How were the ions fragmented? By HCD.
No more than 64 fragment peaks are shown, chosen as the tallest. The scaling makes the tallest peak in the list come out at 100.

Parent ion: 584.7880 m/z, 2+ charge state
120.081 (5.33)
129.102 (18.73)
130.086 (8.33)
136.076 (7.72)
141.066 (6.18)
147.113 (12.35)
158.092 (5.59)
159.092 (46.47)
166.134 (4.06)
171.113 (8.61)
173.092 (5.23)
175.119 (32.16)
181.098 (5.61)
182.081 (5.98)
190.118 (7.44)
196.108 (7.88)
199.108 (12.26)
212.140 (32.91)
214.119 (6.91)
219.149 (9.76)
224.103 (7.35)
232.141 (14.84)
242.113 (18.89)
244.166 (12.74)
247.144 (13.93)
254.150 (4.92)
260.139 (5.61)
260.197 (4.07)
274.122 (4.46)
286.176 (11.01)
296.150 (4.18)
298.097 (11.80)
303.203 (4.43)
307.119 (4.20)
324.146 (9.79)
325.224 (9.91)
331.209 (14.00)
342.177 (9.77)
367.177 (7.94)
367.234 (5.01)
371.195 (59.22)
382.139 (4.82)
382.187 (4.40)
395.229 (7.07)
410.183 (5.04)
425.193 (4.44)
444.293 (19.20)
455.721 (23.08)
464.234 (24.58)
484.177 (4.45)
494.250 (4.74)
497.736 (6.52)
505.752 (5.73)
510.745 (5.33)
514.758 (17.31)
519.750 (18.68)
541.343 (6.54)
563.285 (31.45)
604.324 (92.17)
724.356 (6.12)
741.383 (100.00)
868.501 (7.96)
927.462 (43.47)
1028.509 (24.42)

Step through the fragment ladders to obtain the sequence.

Neutral precursor mass: 1167.561 Da, from m/z 584.7880 at charge 2+.

Here is the y series, read from the C-terminus and starting from water plus a proton (19.018):
y1 175.119: +156.101 = R
y2 232.141: +57.022 = G
y3 331.209: +99.068 = V
y4 444.293: +113.084 = L/I
y5 604.324: +160.031 = C(+57.02)
y6 741.383: +137.059 = H
y7 927.462: +186.079 = W
y8 1028.509: +101.047 = T
Remainder from the last y ion to MH+: 140.06 = P with the terminal +43.01

b series | from N-terminus | start H+ (1.007):
b1 141.066: +140.059 = P with the terminal +43.01
b2 242.113: +101.047 = T

Spectrum assigned to (+43.01)-PTWHC(+57.02)IVGR (calc. 1167.561 Da). Telling L from I takes more than these masses.

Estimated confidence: 0.99
Peak annotations: {"141.066": "b1", "158.092": "y1-17", "159.092": "W immonium", "175.119": "y1", "214.119": "a2", "224.103": "b2-18", "232.141": "y2", "242.113": "b2", "274.122": "b4-18^2", "296.150": "int(WH-28)", "298.097": "int(HC(+57.02))", "324.146": "int(WH)", "331.209": "y3", "371.195": "y6^2", "410.183": "b3-18", "425.193": "int(TWH)", "444.293": "y4", "455.721": "y7-17^2", "464.234": "y7^2", "484.177": "int(WHC(+57.02))", "497.736": "b8^2", "505.752": "y8-18^2", "514.758": "y8^2", "604.324": "y5", "724.356": "y6-17", "741.383": "y6", "927.462": "y7", "1028.509": "y8"}